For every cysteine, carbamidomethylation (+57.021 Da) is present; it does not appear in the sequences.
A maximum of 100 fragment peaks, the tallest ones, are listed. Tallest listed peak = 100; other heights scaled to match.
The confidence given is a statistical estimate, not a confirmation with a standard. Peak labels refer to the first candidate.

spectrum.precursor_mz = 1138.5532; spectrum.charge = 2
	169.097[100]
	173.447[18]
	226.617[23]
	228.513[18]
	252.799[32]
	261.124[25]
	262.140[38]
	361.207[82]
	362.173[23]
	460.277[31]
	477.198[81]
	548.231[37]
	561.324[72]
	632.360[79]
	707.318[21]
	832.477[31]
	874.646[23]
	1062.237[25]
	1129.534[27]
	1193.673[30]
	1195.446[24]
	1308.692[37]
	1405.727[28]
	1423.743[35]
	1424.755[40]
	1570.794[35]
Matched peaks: 169.097 b2, 261.124 int(PY), 262.140 y2, 361.207 y3, 362.173 int(PYT), 460.277 y4, 477.198 int(PYTD), 548.231 b5, 561.324 y5, 632.360 y6, 832.477 y8, 1129.534 parent-H2O²⁺, 1193.673 y11, 1308.692 y12, 1405.727 y13-H2O, 1423.743 y13, 1424.755 y13 M+1, 1570.794 y14
Matches:
1. APYTDSAFDDFLTSLATVVDK [0.99]
Mods: none | Formula: C103H154N22O36 | Precursor mass error: +1.0 ppm | Intensity explained: 82% | Bond coverage: 12 of 20 | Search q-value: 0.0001

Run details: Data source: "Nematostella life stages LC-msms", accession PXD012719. Source species: Nematostella vectensis. The proteins had been digested by trypsin. The measurements used Q Exactive as the mass spectrometer and HCD for fragmentation.